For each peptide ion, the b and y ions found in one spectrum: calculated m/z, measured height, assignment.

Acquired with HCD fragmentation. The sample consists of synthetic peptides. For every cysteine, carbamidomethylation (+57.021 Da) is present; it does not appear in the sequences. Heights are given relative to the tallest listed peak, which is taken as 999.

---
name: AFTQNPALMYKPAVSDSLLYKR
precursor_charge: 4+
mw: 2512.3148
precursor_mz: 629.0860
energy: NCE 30
Mz: [175.119, 219.113, 290.184, 320.160, 390.242, 416.903, 466.277, 491.272, 540.806, 579.361, 595.331, 624.851, 651.361, 688.898, 689.375, 730.352, 765.744, 770.430, 835.950, 843.436, 892.492, 911.446, 976.537, 981.536, 1033.559, 1248.695]
int: [285, 463, 88, 147, 127, 93, 327, 88, 177, 290, 212, 999, 525, 138, 518, 124, 143, 132, 434, 130, 376, 169, 563, 275, 475, 436]
assignment: ["y1", "b2", "y4(2+)", "b3", "y6(2+)", "y11(3+)", "y3", "y8(2+)", "y9(2+)", "y4", "y15(3+)", "y11(2+)", "y17(3+)", "y12(2+)", "y18(3+)", "b7", "y20(3+)", "y13(2+)", "y14(2+)", "b8", "y15(2+)", "b17(2+)", "y17(2+)", "y8", "y18(2+)", "y11"]

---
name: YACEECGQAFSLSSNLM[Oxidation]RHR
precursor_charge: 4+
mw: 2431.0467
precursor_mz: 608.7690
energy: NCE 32
Mz: [175.119, 235.108, 312.178, 377.201, 395.138, 421.724, 455.235, 465.240, 508.756, 524.181, 565.298, 593.951, 608.814, 615.314, 653.224, 682.349, 717.867, 733.323, 781.896, 810.407, 813.254, 870.276, 954.944, 998.334, 1069.371]
int: [101, 88, 25, 6, 99, 8, 28, 42, 251, 89, 286, 7, 999, 7, 132, 679, 578, 14, 65, 78, 73, 36, 13, 53, 46]
assignment: ["y1", "b2", "y2", "y9(3+)", "b3", "y6(2+)", "y11(3+)", "y7(2+)", "y8(2+)", "b4", "y9(2+)", "y15(3+)", "y10(2+)", "y4", "b5", "y11(2+)", "y12(2+)", "y18(3+)", "y13(2+)", "y14(2+)", "b6", "b7", "y16(2+)", "b8", "b9"]

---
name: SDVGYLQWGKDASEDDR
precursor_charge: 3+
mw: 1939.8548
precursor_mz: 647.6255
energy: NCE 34
Mz: [175.119, 203.066, 290.146, 302.135, 359.156, 405.173, 468.207, 496.718, 522.219, 534.215, 589.757, 621.247, 653.787, 692.285, 710.329, 791.860, 807.312, 820.371, 869.905, 927.419, 935.406, 992.428, 1178.507, 1306.566]
int: [579, 631, 844, 112, 91, 109, 57, 109, 45, 96, 368, 280, 179, 562, 470, 213, 620, 965, 249, 60, 166, 999, 649, 107]
assignment: ["y1", "b2", "y2", "b3", "b4", "y3", "y8(2+)", "y9(2+)", "b5", "y4", "y10(2+)", "y5", "y11(2+)", "y6", "y12(2+)", "y13(2+)", "y7", "y14(2+)", "y15(2+)", "y16(2+)", "y8", "y9", "y10", "y11"]

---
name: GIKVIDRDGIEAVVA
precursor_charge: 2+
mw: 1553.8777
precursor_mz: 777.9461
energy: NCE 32
Mz: [171.113, 189.123, 288.192, 299.208, 398.276, 449.261, 477.772, 511.360, 534.314, 598.835, 626.387, 634.354, 683.888, 692.893, 733.422, 782.488, 897.515, 929.505, 954.537, 1044.532, 1067.621, 1157.616, 1196.663, 1256.684, 1267.700, 1366.769, 1384.779]
int: [74, 191, 12, 48, 182, 28, 16, 29, 67, 432, 38, 999, 422, 8, 76, 25, 49, 29, 28, 51, 54, 124, 130, 98, 171, 152, 16]
assignment: ["b2", "y2", "y3", "b3", "b4", "b8(2+)", "b9(2+)", "b5", "b10(2+)", "b11(2+)", "b6", "b12(2+)", "b13(2+)", "y13(2+)", "b14(2+)", "b7", "b8", "y9", "b9", "y10", "b10", "y11", "b11", "y12", "b12", "b13", "y13"]

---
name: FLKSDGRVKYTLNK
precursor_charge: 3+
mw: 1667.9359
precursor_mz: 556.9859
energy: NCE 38
Mz: [147.113, 261.156, 261.160, 374.240, 475.287, 476.287, 539.822, 591.314, 597.336, 638.351, 640.852, 648.335, 648.359, 704.899, 704.901, 761.441, 1280.696]
int: [999, 591, 591, 82, 67, 46, 222, 68, 47, 224, 539, 38, 38, 357, 357, 72, 67]
assignment: ["y1", "y2", "b2", "y3", "y4", "b4", "y9(2+)", "b5", "y10(2+)", "y5", "y11(2+)", "b6", "b11(2+)", "y12(2+)", "b12(2+)", "y13(2+)", "y11"]

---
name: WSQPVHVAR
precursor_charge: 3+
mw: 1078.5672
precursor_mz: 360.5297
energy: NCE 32
Mz: [175.119, 241.645, 246.156, 274.119, 291.180, 339.706, 345.224, 447.251, 482.283, 581.352, 678.405]
int: [503, 660, 292, 72, 104, 289, 611, 35, 897, 275, 999]
assignment: ["y1", "y4(2+)", "y2", "b2", "y5(2+)", "y6(2+)", "y3", "y8(2+)", "y4", "y5", "y6"]

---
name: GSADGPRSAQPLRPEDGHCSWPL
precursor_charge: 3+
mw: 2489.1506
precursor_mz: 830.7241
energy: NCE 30
Mz: [229.155, 415.234, 647.337, 760.384, 817.898, 846.402, 846.408, 914.938, 927.428, 994.953, 1003.487, 1024.481, 1038.469, 1131.509]
int: [999, 66, 56, 49, 296, 208, 208, 232, 47, 31, 17, 90, 85, 180]
assignment: ["y2", "y3", "b13(2+)", "b15(2+)", "b16(2+)", "y14(2+)", "b17(2+)", "b18(2+)", "b10", "b19(2+)", "y17(2+)", "b11", "b20(2+)", "b21(2+)"]

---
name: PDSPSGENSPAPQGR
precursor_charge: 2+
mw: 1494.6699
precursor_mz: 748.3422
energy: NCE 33
Mz: [175.119, 213.087, 232.140, 300.119, 360.199, 457.252, 528.289, 598.786, 625.342, 642.302, 670.268, 712.374, 826.417, 871.343, 955.459, 1012.481, 1099.513, 1196.565, 1283.597, 1398.624]
int: [112, 544, 152, 683, 80, 732, 88, 853, 999, 324, 141, 488, 495, 98, 150, 424, 374, 786, 367, 192]
assignment: ["y1", "b2", "y2", "b3", "y3", "y4", "y5", "y12(2+)", "y6", "y13(2+)", "b7", "y7", "y8", "b9", "y9", "y10", "y11", "y12", "y13", "y14"]

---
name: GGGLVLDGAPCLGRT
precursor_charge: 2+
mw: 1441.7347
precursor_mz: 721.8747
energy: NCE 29
Mz: [115.050, 120.066, 172.072, 276.167, 285.156, 333.188, 384.224, 446.272, 497.308, 530.266, 579.800, 606.303, 612.335, 662.346, 669.357, 703.356, 740.394, 774.393, 831.414, 946.441, 1059.525, 1110.561, 1158.594]
int: [5, 2, 50, 15, 753, 143, 482, 41, 107, 20, 18, 30, 51, 5, 13, 970, 74, 135, 715, 823, 999, 9, 262]
assignment: ["b2", "y1", "b3", "y2", "b4", "y3", "b5", "y4", "b6", "y10(2+)", "y11(2+)", "y5", "b7", "b14(2+)", "b8", "y6", "b9", "y7", "y8", "y9", "y10", "b12", "y11"]

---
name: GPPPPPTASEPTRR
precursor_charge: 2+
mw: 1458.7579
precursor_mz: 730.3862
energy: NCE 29
Mz: [155.081, 175.119, 252.134, 349.187, 529.320, 556.296, 604.823, 643.330, 644.340, 653.349, 1014.533, 1111.585, 1208.638, 1285.654, 1305.691]
int: [812, 371, 371, 177, 151, 238, 426, 45, 180, 999, 56, 275, 555, 158, 242]
assignment: ["b2", "y1", "b3", "b4", "y4", "y10(2+)", "y11(2+)", "b13(2+)", "b7", "y12(2+)", "y9", "y10", "y11", "b13", "y12"]

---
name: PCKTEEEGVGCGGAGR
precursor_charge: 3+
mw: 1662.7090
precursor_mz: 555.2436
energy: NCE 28
Mz: [175.119, 232.140, 258.091, 289.129, 303.178, 308.642, 317.640, 360.199, 367.174, 373.163, 386.186, 395.685, 417.220, 437.684, 460.206, 466.195, 515.729, 544.240, 577.251, 616.276, 624.255, 634.273, 703.820, 733.341, 745.306, 745.319, 783.835, 790.362, 874.361, 919.405, 931.383, 1030.451, 1087.472]
int: [14, 22, 32, 108, 16, 25, 132, 73, 61, 30, 29, 35, 366, 85, 15, 166, 257, 61, 203, 28, 40, 999, 36, 78, 47, 47, 98, 136, 77, 20, 119, 67, 22]
assignment: ["y1", "y2", "b2", "y6(2+)", "y3", "b5(2+)", "y7(2+)", "y4", "y8(2+)", "b6(2+)", "b3", "y9(2+)", "y5", "b7(2+)", "y10(2+)", "b8(2+)", "b9(2+)", "b10(2+)", "y6", "b5", "b11(2+)", "y7", "y14(2+)", "y8", "b15(2+)", "b6", "y15(2+)", "y9", "b7", "y10", "b8", "b9", "b10"]

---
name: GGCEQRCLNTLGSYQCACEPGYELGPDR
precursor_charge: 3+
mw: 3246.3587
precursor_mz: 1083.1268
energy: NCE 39
Mz: [175.119, 275.081, 290.146, 387.199, 404.123, 444.220, 481.203, 502.246, 532.182, 538.224, 557.304, 588.748, 686.347, 688.283, 848.314, 906.432, 961.398, 978.411, 1003.484, 1075.441, 1132.527, 1176.488, 1289.573, 1292.558, 1346.594, 1363.595, 1433.626, 1523.625, 1596.689, 1651.684, 1724.748]
int: [369, 67, 42, 96, 28, 358, 21, 26, 16, 15, 340, 59, 138, 100, 71, 145, 117, 18, 999, 148, 140, 98, 75, 189, 50, 178, 49, 132, 24, 24, 15]
assignment: ["y1", "b3", "y2", "y3", "b4", "y4", "b8(2+)", "y9(2+)", "b5", "b9(2+)", "y5", "b10(2+)", "y6", "b6", "b7", "y8", "b8", "b17(2+)", "y9", "b9", "y10", "b10", "b11", "y11", "b12", "y12", "b13", "y13", "b14", "y14", "b15"]